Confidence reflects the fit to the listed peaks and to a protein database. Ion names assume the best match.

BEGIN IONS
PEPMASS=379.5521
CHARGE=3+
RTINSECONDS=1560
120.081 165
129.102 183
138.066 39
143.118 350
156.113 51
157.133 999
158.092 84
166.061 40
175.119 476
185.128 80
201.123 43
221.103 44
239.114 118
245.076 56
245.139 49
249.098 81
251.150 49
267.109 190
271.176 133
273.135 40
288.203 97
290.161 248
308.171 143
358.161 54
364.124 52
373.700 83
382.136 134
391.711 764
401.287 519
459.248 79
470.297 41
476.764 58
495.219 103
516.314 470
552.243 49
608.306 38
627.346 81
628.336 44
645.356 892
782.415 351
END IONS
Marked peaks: y1 = 175.119 | y2 = 288.203 | y3 = 401.287 | y4 = 516.314 | y5 = 645.356 | y6 = 782.415 | y6++ = 391.711 | y8++ = 476.764 | b2 = 185.128 | y1-NH3 = 158.092 | y2-NH3 = 271.176 | y5-H2O = 627.346 | a2 = 157.133 | internal HE-CO = 239.114 | internal ED = 245.076 | internal HE-H2O = 249.098 | internal IH = 251.150 | internal HE = 267.109 | internal GIH = 308.171 | internal EDI = 358.161 | internal HED-H2O = 364.124 | internal HED = 382.136 | internal IHED = 495.219
Candidate peptides:
* AIGIHEDILR (99%)
Elemental formula: C50H85N15O15; Share of listed intensity explained: 79%; Cleavages seen: 7 of 9; Precursor neutral mass: 1135.634 Da; Residues the ladder does not order: A1-I2, G3-I4

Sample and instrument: Sample details: organism: Alternaria alternata; material: resting conidia. The peptides come from proteins digested with trypsin. These spectra were measured on Q Exactive.